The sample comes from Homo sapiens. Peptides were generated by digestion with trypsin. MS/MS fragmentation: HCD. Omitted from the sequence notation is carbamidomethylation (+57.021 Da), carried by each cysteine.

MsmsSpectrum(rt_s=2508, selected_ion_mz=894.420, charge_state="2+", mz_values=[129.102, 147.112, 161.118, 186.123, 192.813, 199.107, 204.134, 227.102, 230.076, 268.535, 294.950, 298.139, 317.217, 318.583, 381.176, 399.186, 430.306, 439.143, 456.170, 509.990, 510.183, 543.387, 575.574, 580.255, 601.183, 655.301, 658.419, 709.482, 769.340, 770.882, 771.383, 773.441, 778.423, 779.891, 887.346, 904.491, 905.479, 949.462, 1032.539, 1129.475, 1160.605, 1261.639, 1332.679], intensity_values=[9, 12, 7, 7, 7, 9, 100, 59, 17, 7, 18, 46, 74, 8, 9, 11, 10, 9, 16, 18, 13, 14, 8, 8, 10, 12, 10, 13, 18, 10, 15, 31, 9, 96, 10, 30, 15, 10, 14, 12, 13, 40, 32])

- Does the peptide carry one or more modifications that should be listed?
  Yes, record deamidation on N10.

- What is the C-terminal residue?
  It is lysine (K).

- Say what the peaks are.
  {"y1": 147.112, "y2": 204.134, "y3": 317.217, "y4": 430.306, "y5": 543.387, "y6": 658.419, "y7": 773.441, "y8": 904.491, "y9": 1032.539, "y10": 1160.605, "y11": 1261.639, "y12": 1332.679, "y14(2+)": 779.891, "b2": 230.076, "b4": 456.170, "y1-H2O": 129.102, "y2-H2O": 186.123, "y14-H2O(2+)": 770.882, "y14-NH3(2+)": 771.383, "b4-NH3": 439.143, "b5-NH3": 510.183, "int. PE-CO": 199.107, "int. PE": 227.102, "int. PEA": 298.139, "int. PEAT": 399.186, "int. PEATQQ": 655.301}

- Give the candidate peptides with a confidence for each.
  DNPEATQQMN(deam)DLIIGK
Assignment confidence: strong